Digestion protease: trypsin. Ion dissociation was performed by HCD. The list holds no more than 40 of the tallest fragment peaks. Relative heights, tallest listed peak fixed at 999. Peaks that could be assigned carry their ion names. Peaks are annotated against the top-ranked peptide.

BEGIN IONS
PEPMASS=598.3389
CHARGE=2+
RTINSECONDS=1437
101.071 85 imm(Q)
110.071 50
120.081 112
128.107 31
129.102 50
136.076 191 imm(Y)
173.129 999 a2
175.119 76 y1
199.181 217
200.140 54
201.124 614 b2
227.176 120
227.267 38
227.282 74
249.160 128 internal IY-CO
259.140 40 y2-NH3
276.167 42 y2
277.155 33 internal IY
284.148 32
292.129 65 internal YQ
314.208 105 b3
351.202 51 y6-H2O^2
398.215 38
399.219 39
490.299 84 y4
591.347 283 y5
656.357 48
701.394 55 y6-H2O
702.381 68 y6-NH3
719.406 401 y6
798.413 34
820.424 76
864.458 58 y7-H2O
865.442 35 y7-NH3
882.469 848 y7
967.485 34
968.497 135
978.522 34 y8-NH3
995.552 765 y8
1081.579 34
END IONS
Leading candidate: TVIYQTTITR
Confidence: 0.99
Runners-up: nothing close
Chemical formula: C53H90N14O17
Share of listed intensity explained: 81%
Bond coverage: 7 of 9